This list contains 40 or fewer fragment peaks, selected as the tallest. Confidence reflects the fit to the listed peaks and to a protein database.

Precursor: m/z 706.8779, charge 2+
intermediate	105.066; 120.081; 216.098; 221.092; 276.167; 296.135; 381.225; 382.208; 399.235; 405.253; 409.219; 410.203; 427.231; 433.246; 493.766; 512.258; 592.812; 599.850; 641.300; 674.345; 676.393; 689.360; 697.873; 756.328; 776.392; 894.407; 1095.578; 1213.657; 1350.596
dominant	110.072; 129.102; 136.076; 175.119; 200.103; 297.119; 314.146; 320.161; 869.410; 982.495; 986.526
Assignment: QANIPLSNGLETR
Probability: 99%
Lower-ranked matches: none close
Modified residues: none
Formula: C59H101N19O21
Precursor mass error: -0.5 ppm
Intensity explained: 45%
Bond coverage: 7 of 12
Protein: Zinc finger protein 292 (Zfp292, Q9Z2U2)
Position in protein: 902-914
Taxon: Mus musculus
Measured neutral mass: 1411.741 Da
Order not shown by the fragments: Q1-A2, P5-L6, N8-E11
Peaks accounted for: 986.526 y9+ | 314.146 b3+ | 175.119 y1+ | 200.103 b2+ | 297.119 b3-NH3+ | 697.873 precursor-H2O++ | 776.392 y7+ | 409.219 b4-H2O+ | 296.135 b3-H2O+ | 276.167 y2+ | 689.360 y6+ | 427.231 b4+ | 1213.657 y11+ | 399.235 a4+ | 493.766 y9++ | 410.203 b4-NH3+

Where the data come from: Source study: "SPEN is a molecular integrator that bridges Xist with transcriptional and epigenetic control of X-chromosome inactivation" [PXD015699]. This one is from Mus musculus. Sample conditions: material: nuclear extract; extract: GFP-trap immunoprecipitate. Cleaved with trypsin. Fragmentation: HCD; instrument: Q Exactive HF-X.